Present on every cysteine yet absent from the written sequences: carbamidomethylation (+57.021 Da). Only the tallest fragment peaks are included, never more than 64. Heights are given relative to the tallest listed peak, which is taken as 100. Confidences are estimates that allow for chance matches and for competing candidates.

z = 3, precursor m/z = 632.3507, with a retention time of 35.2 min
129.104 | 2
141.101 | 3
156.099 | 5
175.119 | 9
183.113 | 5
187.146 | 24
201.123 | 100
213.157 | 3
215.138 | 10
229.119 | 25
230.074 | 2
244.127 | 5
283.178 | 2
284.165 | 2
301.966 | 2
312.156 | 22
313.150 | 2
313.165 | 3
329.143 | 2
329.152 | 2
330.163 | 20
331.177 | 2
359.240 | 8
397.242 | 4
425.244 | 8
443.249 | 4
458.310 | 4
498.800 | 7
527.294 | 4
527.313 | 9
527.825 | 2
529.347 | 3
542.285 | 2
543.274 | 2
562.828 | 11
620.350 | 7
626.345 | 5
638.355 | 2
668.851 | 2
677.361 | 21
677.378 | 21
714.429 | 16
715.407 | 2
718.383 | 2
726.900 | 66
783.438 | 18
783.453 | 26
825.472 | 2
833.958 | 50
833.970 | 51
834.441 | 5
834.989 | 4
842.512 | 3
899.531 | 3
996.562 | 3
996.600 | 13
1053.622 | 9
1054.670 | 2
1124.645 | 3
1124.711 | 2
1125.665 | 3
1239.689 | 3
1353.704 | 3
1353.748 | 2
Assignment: DITIVNDAGPGKGQAVALR
Match confidence: 0.99
Chemical formula: C81H139N25O27
Matched intensity: 76%
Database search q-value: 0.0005
Neutral mass: 1894.030 Da
Order not shown by the fragments: D1-I2, G13-Q14, A17-L18
Explained peaks:
m/z 175.119: y1+
m/z 187.146: internal IT-CO
m/z 201.123: a2+
m/z 213.157: internal IV
m/z 215.138: internal IT
m/z 229.119: b2+
m/z 230.074: internal ND
m/z 283.178: internal PGK
m/z 312.156: b3-H2O+
m/z 313.165: b3-H2O+ iso1
m/z 329.143: internal VND
m/z 330.163: b3+
m/z 359.240: y3+
m/z 425.244: b4-H2O+
m/z 443.249: b4+
m/z 458.310: y4+
m/z 498.800: y10++
m/z 527.313: y11++
m/z 529.347: y5+
m/z 562.828: y12++
m/z 620.350: y13++
m/z 626.345: prec-H2O+++
m/z 638.355: b6-H2O+
m/z 668.851: y14-NH3++
m/z 677.361: y14++
m/z 714.429: y7+
m/z 718.383: y15-NH3++
m/z 726.900: y15++
m/z 783.438: y16++
m/z 825.472: y8-NH3+
m/z 833.970: y17++
m/z 842.512: y8+
m/z 899.531: y9+
m/z 996.600: y10+
m/z 1053.622: y11+
m/z 1124.645: y12+
m/z 1125.665: y12+ iso1
m/z 1239.689: y13+
m/z 1353.704: y14+

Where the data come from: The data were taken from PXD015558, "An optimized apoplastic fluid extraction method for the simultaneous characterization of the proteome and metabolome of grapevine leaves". Sample origin: Vitis vinifera. The digest was prepared with trypsin. Spectra were acquired on TripleTOF 6600.